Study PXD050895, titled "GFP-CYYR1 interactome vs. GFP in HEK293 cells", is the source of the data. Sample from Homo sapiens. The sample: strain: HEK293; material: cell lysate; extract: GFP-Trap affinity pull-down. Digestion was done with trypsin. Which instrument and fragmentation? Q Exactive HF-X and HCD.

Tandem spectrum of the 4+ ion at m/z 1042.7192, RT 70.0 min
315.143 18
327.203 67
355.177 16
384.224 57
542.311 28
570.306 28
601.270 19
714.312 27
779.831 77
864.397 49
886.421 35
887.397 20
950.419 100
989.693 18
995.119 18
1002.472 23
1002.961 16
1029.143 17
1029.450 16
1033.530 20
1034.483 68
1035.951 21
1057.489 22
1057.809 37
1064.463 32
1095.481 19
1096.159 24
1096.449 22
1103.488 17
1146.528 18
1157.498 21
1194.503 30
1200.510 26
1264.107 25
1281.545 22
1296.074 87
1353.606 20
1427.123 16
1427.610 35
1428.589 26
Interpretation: NVLGWQDANSTEFDPTTSHPVVVDMPEHNPGQM(ox)GGTMR - moderate, 70%; or NVLGWQDANSTEFDPTTSHPVVVDMPEHNPGQMGGTM(ox)R - very weak, 20%
Observed mass: 4166.848 Da
Fragment assignments for the leading candidate: internal WQ 315.14 | b3 327.20 | b4 384.22 | a5 542.31 | b5 570.31 | y11(2+) 601.27 | y13(2+) 714.31 | y14(2+) 779.83 | y24(3+) 864.40 | y9-CH4SO 886.42 | y9 950.42 | y19-CH4SO(2+) 1002.47 | y19(2+) 1034.48 | y29(3+) 1057.49 | y10 1064.46 | y30(3+) 1095.48 | y21(2+) 1146.53 | y32(3+) 1157.50 | y24(2+) 1296.07 | y25(2+) 1353.61 | y26(2+) 1427.12 | y13 1427.61